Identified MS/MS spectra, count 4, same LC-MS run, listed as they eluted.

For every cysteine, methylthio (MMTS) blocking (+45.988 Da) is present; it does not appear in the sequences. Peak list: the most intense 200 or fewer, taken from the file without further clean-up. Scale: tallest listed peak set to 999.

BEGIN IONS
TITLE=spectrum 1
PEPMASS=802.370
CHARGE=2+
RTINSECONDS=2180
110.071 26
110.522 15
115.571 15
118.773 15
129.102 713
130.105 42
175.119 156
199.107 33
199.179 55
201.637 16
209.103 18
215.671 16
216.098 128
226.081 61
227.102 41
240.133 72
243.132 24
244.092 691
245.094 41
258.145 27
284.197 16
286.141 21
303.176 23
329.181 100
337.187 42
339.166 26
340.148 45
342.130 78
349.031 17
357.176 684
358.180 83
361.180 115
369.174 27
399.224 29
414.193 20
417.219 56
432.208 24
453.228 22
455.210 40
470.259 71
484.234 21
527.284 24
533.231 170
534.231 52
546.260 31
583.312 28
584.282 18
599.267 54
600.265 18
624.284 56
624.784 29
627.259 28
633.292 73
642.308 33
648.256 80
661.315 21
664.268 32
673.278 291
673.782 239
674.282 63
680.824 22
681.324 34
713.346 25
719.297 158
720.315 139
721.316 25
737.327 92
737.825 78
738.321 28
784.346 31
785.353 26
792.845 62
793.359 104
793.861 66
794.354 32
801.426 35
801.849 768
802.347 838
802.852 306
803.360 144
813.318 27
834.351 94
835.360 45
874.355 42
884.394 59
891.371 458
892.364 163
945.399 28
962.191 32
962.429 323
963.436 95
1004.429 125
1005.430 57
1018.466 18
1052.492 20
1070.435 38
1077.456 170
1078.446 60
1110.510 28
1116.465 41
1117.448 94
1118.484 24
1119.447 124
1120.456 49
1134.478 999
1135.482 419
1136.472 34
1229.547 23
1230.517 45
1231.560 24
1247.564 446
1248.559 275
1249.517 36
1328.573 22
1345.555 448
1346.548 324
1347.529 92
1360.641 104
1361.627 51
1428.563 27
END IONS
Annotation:
175.12 y1
216.10 a2
226.08 b2-H2O
243.13 int(EL)
244.09 b2
245.09 b2 M+1
284.20 int(LLG)
286.14 int(LGD)
303.18 y2
329.18 a3
339.17 b3-H2O
340.15 b3-NH3
357.18 b3
358.18 b3 M+1
399.22 int(LLGD)
417.22 y3
453.23 b4-NH3
470.26 b4
527.28 b5
546.26 y4
624.28 y12++
624.78 y12++ M+1
633.29 y5
642.31 b6
680.82 y13++
681.32 y13++ M+1
713.35 b7
793.36 p-H2O++
793.86 p-H2O++ M+1
874.36 y8-NH3
945.40 y9-NH3
962.43 y9
963.44 y9 M+1
1077.46 y10
1116.47 y11-H2O
1117.45 y11-NH3
1134.48 y11
1135.48 y11 M+1
1229.55 y12-H2O
1230.52 y12-NH3
1247.56 y12
1248.56 y12 M+1
1360.64 y13
Call: NELLGDAGNSSENQR (99%)
Chemical formula: C62H102N22O28
Intensity explained: 43%
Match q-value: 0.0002
Order not shown by the fragments: N1-E2, G8-S10

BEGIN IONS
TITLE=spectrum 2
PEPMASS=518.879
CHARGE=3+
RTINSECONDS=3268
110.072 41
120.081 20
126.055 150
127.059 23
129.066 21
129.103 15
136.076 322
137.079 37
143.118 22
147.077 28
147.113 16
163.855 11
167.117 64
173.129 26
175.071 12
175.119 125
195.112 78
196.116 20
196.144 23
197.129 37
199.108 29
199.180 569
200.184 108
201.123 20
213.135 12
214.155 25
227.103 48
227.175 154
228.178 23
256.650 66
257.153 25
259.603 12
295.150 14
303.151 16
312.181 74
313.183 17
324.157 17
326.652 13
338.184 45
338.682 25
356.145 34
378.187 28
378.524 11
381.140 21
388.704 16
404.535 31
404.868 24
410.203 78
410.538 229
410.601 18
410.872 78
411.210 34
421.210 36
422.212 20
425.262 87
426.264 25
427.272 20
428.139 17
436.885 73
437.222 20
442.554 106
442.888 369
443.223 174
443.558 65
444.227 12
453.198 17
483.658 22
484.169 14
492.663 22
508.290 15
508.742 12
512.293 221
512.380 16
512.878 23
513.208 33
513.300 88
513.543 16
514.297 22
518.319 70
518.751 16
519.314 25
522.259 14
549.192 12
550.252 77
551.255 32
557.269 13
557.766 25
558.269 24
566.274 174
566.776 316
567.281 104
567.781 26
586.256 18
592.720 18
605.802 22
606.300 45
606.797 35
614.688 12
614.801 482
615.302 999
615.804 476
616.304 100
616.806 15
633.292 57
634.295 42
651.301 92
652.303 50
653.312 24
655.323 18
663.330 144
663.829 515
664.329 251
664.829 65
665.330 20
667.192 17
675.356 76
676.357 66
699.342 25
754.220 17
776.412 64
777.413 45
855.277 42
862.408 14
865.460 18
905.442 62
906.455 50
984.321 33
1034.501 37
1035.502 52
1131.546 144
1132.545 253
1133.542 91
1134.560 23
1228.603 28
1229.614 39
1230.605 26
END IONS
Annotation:
110.07 imm. H
175.12 y1
214.16 a2
259.60 y4++
381.14 y3
428.14 y7++
483.66 y8-H2O++
492.66 y8++
512.88 p-H2O+++
513.21 p-NH3+++
513.54 p-NH3+++ M+1
592.72 y10++
667.19 y5
754.22 y6
855.28 y7
984.32 y8
Call: QIESIETSCHGCR (90%)
Chemical formula: C59H99N19O22S4
Intensity explained: 5%
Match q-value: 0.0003
Order not shown by the fragments: Q1-E3, S4-I5, G11-C12

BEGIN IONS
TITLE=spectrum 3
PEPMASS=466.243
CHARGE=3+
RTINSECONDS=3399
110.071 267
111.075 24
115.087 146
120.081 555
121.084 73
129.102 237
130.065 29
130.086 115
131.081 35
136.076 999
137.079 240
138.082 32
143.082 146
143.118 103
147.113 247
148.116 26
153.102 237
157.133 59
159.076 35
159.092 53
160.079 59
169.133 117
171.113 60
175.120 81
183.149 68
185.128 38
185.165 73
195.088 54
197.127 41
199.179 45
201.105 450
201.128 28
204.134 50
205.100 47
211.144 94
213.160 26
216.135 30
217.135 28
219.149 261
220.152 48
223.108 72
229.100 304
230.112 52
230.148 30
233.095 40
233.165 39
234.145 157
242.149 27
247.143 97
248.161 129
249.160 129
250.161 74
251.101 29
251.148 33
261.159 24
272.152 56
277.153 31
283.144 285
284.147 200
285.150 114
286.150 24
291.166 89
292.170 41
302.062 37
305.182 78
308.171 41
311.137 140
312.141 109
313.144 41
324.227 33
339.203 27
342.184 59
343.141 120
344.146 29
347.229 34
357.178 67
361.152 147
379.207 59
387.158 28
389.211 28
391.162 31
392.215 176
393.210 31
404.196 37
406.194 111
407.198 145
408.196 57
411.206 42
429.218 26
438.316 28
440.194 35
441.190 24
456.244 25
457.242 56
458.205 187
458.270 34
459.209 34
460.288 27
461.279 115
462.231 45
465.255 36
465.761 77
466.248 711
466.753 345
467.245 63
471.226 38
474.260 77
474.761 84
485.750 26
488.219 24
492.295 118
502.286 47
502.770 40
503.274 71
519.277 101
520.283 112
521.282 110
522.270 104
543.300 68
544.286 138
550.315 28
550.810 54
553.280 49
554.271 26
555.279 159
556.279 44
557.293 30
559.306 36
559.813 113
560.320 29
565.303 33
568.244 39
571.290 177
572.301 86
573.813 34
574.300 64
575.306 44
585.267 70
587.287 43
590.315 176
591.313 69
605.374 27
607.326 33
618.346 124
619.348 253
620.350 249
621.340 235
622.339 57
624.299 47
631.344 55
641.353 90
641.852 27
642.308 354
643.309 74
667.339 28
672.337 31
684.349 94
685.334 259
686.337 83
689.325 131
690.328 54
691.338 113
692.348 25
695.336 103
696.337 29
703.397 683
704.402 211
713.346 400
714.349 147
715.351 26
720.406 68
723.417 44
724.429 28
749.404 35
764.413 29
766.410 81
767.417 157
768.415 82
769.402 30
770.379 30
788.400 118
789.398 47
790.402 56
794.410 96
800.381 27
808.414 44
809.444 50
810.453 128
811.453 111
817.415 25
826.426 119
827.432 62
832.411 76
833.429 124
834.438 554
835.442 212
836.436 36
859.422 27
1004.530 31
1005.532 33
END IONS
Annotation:
129.10 y1-H2O
130.09 y1-NH3
136.08 imm. Y
137.08 imm. Y M+1
138.08 imm. Y M+2
147.11 y1
148.12 y1 M+1
205.10 a2
216.14 y2-H2O
233.10 b2
234.15 y2
305.18 y3
324.23 int(PLI)
339.20 int(QPL)
343.14 b3-H2O
344.15 b3-H2O M+1
357.18 y7++
361.15 b3
392.22 y4
440.19 b4-H2O
458.21 b4
459.21 b4 M+1
543.30 a5
553.28 b5-H2O
554.27 b5-NH3
555.28 y5
556.28 y5 M+1
571.29 b5
573.81 y11-H2O++
574.30 y11-NH3++
624.30 y6-H2O
642.31 y6
643.31 y6 M+1
667.34 b6-NH3
695.34 y7-H2O
696.34 y7-H2O M+1
713.35 y7
714.35 y7 M+1
715.35 y7 M+2
808.41 y8-H2O
826.43 y8
827.43 y8 M+1
Call: MTQPLIASYSASK (99%)
Chemical formula: C61H101N15O20S
Intensity explained: 26%
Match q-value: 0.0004
Order not shown by the fragments: M1-T2

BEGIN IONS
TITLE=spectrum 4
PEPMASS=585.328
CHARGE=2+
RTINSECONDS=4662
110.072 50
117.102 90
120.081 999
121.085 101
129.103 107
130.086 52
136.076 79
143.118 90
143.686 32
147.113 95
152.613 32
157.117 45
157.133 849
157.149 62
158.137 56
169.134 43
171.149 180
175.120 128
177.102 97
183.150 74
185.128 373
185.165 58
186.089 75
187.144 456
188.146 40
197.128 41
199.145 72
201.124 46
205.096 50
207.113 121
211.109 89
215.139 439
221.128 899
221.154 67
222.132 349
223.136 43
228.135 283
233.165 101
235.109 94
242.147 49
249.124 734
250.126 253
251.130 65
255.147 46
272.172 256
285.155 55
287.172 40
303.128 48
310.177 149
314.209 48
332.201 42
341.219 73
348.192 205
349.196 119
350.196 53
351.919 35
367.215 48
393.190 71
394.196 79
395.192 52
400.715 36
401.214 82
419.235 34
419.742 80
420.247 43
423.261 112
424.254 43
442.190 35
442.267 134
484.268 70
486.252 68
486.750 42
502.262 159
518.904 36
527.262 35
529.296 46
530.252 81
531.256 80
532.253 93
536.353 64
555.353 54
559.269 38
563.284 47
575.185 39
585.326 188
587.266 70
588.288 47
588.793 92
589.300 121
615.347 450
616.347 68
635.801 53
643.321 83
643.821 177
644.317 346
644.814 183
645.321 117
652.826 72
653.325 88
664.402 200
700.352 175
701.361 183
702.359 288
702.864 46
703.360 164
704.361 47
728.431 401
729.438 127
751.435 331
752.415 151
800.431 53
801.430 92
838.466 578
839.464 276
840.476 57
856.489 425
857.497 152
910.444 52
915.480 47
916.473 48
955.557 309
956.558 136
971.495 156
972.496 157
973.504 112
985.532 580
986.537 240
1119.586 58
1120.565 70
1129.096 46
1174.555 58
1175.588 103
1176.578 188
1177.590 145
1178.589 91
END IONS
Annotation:
120.08 imm. F
121.09 imm. F M+1
129.10 y1-H2O
130.09 y1-NH3
136.08 imm. Y
147.11 y1
157.13 a2
158.14 a2 M+1
185.13 b2
303.13 int(SSGA)
310.18 y2
332.20 b3
348.19 int(LFS)
367.22 y7-H2O++
401.21 b4-H2O
419.24 b4
419.74 y8++
420.25 y8++ M+1
423.26 y3
484.27 y9-H2O++
536.35 y4
563.28 b6
664.40 y6
751.44 y7
838.47 y8
839.46 y8 M+1
985.53 y9
986.54 y9 M+1
Call: ALFSSGAILYK (90%)
Chemical formula: C56H88N12O15
Intensity explained: 30%
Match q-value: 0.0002
Order not shown by the fragments: A1-L2
Looks chimeric with: TLVQILTEPR, charge 2, m/z 585.35; its peaks: y1 175.12, b2 215.14, y2 272.17, b3 314.21, b4 442.27, y4 502.26, b5 555.35, y5 615.35, y6 728.43, y7 856.49, y8 955.56

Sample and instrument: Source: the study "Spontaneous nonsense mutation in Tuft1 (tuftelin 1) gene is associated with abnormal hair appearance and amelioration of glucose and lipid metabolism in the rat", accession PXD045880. Sample species: Rattus norvegicus. The study asks how a spontaneous nonsense mutation in the Tuft1 gene, found in the BXH6 recombinant inbred rat strain, affects glucose and lipid metabolism. Liver proteomes of four wild-type and four Tuft1 mutant BXH6 rats were compared by label-free DDA proteomics. Sample details: strain: BXH6 recombinant inbred; material: liver; genotype: wild type. Digest: trypsin. MS2 spectra: HCD, acquired on Orbitrap Exploris 480.